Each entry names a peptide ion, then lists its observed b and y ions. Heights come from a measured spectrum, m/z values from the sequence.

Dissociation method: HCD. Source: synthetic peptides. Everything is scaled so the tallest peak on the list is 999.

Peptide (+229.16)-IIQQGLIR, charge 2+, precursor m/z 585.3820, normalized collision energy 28
175.119;999 (y_1)
288.203;90 (y_2)
343.254;799 (b_1)
456.338;290 (b_2)
584.397;210 (b_3)
586.367;629 (y_5)
712.456;210 (b_4)
714.426;230 (y_6)
769.477;360 (b_5)
827.510;969 (y_7)
882.561;639 (b_6)
995.645;609 (b_7)

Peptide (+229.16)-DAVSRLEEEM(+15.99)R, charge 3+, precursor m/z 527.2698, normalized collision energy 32
175.119;189 (y_1)
322.154;245 (y_2)
345.197;151 (b_1)
379.722;189 (b_5++)
416.234;113 (b_2)
436.264;19 (b_6++)
451.197;57 (y_3)
500.785;170 (b_7++)
515.303;207 (b_3)
565.306;264 (b_8++)
580.240;75 (y_4)
602.335;57 (b_4)
618.306;75 (y_10++)
629.827;999 (b_9++)
703.345;113 (b_10++)
822.366;38 (y_6)

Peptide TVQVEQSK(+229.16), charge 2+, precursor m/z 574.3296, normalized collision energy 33
201.123;360 (b_2)
329.182;659 (b_3)
376.276;480 (y_1)
463.308;579 (y_2)
591.366;539 (y_3)
720.409;999 (y_4)
819.477;669 (y_5)
947.536;110 (y_6)

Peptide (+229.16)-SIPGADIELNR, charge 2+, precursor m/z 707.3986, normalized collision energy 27
175.119;170 (y_1)
289.162;30 (y_2)
317.202;400 (b_1)
402.246;180 (y_3)
430.286;999 (b_2)
492.759;40 (y_9++)
531.289;10 (y_4)
549.301;20 (y_10++)
584.361;20 (b_4)
644.373;699 (y_5)
655.398;30 (b_5)
759.400;30 (y_6)
770.425;579 (b_6)
830.437;20 (y_7)
883.509;40 (b_7)
887.458;20 (y_8)
984.511;789 (y_9)
1012.551;140 (b_8)
1097.595;70 (y_10)
1125.635;40 (b_9)
1239.678;50 (b_10)

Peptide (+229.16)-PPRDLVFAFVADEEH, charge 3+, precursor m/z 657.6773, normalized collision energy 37
156.077;999 (y_1)
285.119;80 (y_2)
290.692;10 (b_3++)
348.206;100 (b_4++)
404.748;30 (b_5++)
414.162;40 (y_3)
454.282;40 (b_6++)
527.816;90 (b_7++)
529.189;20 (y_4)
563.335;250 (b_8++)
600.226;50 (y_5)
636.869;390 (b_9++)
686.403;220 (b_10++)
695.404;30 (b_4)
699.294;30 (y_6)
721.922;90 (b_11++)
779.435;440 (b_12++)
808.488;20 (b_5)
843.956;160 (b_13++)
846.363;20 (y_7)
907.556;20 (b_6)
908.478;100 (b_14++)
1054.625;20 (b_7)
1125.662;40 (b_8)
1272.730;40 (b_9)
1371.799;10 (b_10)

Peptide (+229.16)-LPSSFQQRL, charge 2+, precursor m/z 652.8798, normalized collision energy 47
132.102;50 (y_1)
288.203;100 (y_2)
343.254;999 (b_1)
416.262;110 (y_3)
440.307;40 (b_2)
527.339;190 (b_3)
544.320;60 (y_4)
614.371;480 (b_4)
691.389;50 (y_5)
761.440;110 (b_5)
778.421;70 (y_6)
865.453;100 (y_7)
962.505;280 (y_8)
1017.557;50 (b_7)

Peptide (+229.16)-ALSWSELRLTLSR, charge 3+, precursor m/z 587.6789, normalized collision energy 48
175.119;999 (y_1)
262.151;150 (y_2)
301.207;679 (b_1)
373.238;30 (y_6++)
375.235;120 (y_3)
414.291;599 (b_2)
429.780;270 (y_7++)
476.283;250 (y_4)
494.301;20 (y_8++)
501.323;689 (b_3)
537.817;20 (y_9++)
586.835;80 (b_8++)
589.367;350 (y_5)
674.373;50 (y_11++)
687.403;120 (b_4)
730.915;30 (y_12++)
774.435;140 (b_5)
903.477;110 (b_6)
1016.561;30 (b_7)